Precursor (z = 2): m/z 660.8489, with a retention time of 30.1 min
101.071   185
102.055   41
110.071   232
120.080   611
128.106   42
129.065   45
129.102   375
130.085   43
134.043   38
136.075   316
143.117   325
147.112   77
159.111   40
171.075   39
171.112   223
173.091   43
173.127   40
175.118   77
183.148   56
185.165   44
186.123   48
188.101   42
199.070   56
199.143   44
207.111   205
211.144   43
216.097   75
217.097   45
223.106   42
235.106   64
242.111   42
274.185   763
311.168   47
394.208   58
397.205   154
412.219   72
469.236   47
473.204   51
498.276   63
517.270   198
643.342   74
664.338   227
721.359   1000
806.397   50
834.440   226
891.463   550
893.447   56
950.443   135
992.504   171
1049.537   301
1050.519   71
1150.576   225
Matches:
1. VATGTGIGFGADVR (99%)
Modified residues: none
Elemental formula: C57H93N17O19
Share of listed intensity explained: 66%
Bond coverage: 10 of 13
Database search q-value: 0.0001
Protein: ATP-dependent Clp protease ATP-binding subunit ClpX (clpX, Q9KQS7)
Measured neutral mass: 1319.683 Da
Order not shown by the fragments: V1-A2, G10-D12
What each peak is: 175.118 [y(1) +R] | 274.185 [y(2) +V] | 517.270 [y(5) +GAD] | 664.338 [y(6) +F] | 721.359 [y(7) +G] | 834.440 [y(8) +I] | 891.463 [y(9) +G] | 992.504 [y(10) +T] | 1049.537 [y(11) +G] | 1150.576 [y(12) +T] | 171.112 [b(2) +VA] | 311.168 [b(4)-18] | 412.219 [b(5)-18] | 469.236 [b(6)-18] | 143.117 [a(2)] | 101.071 [GA-28 internal] | 129.065 [GA internal] | 173.091 [AT internal] | 216.097 [GTG internal] | 120.080 [immonium F]

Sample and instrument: This one is from Vibrio cholerae O1 biovar El Tor str. N16961. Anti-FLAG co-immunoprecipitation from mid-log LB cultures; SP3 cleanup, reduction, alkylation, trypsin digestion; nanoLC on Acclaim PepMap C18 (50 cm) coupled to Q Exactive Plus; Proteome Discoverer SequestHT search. Sample details: material: cell lysate immunoprecipitate; genotype: wild type with SPA-tagged vcdP over-expression plasmid; treatment: anti-FLAG pull-down; medium: LB; time: mid-log phase. For digestion, trypsin was used. Recorded with HCD fragmentation (instrument: Q Exactive Plus).